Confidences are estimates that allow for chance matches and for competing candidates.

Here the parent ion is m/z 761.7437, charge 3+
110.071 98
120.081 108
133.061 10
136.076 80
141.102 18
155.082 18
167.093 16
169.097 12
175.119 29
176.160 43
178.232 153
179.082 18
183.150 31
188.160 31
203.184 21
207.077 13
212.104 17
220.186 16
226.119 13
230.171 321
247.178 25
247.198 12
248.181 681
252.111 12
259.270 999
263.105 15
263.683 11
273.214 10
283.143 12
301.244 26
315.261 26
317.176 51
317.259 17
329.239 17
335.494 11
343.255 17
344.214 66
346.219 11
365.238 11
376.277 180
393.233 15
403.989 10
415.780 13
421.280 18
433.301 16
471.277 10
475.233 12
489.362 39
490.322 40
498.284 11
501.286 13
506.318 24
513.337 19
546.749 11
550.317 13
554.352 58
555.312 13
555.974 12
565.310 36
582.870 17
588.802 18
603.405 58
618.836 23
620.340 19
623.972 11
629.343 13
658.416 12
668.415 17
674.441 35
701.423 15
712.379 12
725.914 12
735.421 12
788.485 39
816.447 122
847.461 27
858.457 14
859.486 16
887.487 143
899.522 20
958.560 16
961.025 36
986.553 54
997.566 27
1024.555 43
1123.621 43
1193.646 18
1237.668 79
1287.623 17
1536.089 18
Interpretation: (+229.16)-NPLFDAVFSM(+15.99)QNANIK(+229.16)
Reliability: high, 99%
Could also be: -
Mods: a TMT 6/10/11-plex tag on the N-terminus, oxidation on M10 and a TMT 6/10/11-plex tag on K16; Molecular formula: C97[13C]8H165N23[15N]2O29S; Precursor mass error: -1.8 ppm; Matched intensity: 28%; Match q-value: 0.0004; Protein's organism: Bacillus subtilis
Ion assignments: 120.081 immonium F, 230.171 cleaved tag, 344.214 b1, 376.277 y1, 489.362 y2, 554.352 b3, 603.405 y3, 674.441 y4, 701.423 b4, 788.485 y5, 816.447 b5, 859.486 a6, 887.487 b6, 899.522 y6-17, 958.560 a7, 986.553 b7

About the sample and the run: Material from Bacillus subtilis PY79 was analysed. Conditions of this sample: strain: PY79; material: mature spores; extract: high pH reversed-phase peptide fraction; fraction: 8. Proteins were digested with trypsin. For these measurements the instrument was Orbitrap Fusion.